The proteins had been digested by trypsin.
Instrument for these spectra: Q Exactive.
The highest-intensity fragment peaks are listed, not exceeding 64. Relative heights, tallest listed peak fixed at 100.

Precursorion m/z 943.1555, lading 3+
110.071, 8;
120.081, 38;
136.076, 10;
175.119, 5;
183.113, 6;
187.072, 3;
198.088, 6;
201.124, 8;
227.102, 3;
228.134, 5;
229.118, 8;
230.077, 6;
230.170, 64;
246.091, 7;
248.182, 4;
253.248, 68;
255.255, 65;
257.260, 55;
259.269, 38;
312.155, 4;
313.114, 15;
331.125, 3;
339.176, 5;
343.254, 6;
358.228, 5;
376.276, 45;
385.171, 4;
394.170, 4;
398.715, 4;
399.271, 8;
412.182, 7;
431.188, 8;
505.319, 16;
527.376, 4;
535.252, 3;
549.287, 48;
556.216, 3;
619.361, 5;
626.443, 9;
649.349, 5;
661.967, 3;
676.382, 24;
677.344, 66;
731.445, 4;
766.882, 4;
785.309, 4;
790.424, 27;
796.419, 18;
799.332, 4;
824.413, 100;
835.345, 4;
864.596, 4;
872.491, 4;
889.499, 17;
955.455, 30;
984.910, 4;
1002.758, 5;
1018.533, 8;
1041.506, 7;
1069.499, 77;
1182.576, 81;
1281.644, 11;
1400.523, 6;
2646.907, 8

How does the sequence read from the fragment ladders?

The neutral mass calculated from the precursor m/z 943.1555 and charge 3+ is 2826.445 Da.

From the C-terminus, the y series, with water plus one proton (19.018) as its origin:
y1 376.276: +357.258 = K(+229.16)
y2 505.319: +129.043 = E
y3 619.361: +114.042 = N
y4 676.382: +57.021 = G
y5 790.424: +114.042 = N
y6 889.499: +99.075 = V
y7 1018.533: +129.034 = E
Delta mass, final y ion to intact peptide (MH+): 1808.92 = a gap, left open

b series, read from the N-terminus, beginning at a proton (1.007):
b? 549.287: +548.280 = a gap, left open
b? 677.344: +128.057 = Q
b? 824.413: +147.069 = F
b? 955.455: +131.042 = M
b? 1069.499: +114.044 = N
b? 1182.576: +113.077 = L/I
b? 1281.644: +99.068 = V

b 1281.644 plus y 1018.533 differs from the neutral mass plus two protons by 528.28 = a gap, left open

Sequence with mass gaps: <gap 548.280>QFMNLV<gap 528.28>EVNGNEK[+229.1629]. Each L may be isoleucine.

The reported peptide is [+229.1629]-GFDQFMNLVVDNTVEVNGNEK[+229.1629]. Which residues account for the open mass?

548.280 Da is [+229.1629]-GFD, whose residues add up to 548.280.
528.28 Da is VDNTV, whose residues add up to 528.254.
Calculated mass 2826.426 Da; observed 2826.445 Da.

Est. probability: 99%
Ion assignments:
120.081: F immonium
183.113: int TV-H2O
201.124: int TV
228.134: int NL
229.118: int VE
230.077: int DN
230.170: tag ion
246.091: int MN
313.114: int DNT-H2O
331.125: int DNT
376.276: y1
505.319: y2
549.287: b3
619.361: y3
649.349: a4
676.382: y4
677.344: b4
790.424: y5
796.419: a5
824.413: b5
889.499: y6
955.455: b6
1018.533: y7
1041.506: a7
1069.499: b7
1182.576: b8
1281.644: b9